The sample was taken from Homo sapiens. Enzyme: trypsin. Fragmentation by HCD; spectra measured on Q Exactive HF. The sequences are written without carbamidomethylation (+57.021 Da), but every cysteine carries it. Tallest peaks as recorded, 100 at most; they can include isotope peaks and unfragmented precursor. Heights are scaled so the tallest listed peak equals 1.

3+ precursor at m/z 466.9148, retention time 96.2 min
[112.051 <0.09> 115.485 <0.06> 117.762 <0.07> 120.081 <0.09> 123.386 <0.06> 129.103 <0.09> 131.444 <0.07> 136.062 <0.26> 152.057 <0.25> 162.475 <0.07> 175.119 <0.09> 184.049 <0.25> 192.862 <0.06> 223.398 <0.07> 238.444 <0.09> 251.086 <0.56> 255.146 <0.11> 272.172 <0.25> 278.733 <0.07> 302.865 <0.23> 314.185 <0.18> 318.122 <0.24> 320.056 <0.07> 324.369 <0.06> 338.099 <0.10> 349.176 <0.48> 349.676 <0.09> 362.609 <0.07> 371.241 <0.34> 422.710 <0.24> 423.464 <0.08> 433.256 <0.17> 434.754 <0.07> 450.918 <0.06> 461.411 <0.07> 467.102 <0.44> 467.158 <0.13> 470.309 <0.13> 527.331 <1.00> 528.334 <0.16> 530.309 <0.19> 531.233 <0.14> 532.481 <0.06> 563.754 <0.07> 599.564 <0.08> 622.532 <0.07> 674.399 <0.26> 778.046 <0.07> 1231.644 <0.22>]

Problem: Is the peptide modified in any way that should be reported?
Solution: Yes, it bears phosphorylation on T4.

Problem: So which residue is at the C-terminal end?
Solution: R, that is, arginine.

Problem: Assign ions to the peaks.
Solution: 120.08 [imm. F]; 175.12 [y1]; 255.15 [y2-17]; 272.17 [y2]; 314.19 [b6-98^2]; 371.24 [y3]; 433.26 [b4-98]; 434.75 [y8^2]; 470.31 [y4]; 527.33 [y5]; 528.33 [y5+i]; 530.31 [b5-98]; 531.23 [b4]; 674.40 [y6]

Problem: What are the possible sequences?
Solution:
  VLHT(+79.97)PPFGVVPR [high, 99%]

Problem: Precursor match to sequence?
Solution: From the calculated m/z, 466.9146, an error of +0.4 ppm follows.

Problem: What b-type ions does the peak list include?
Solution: b4.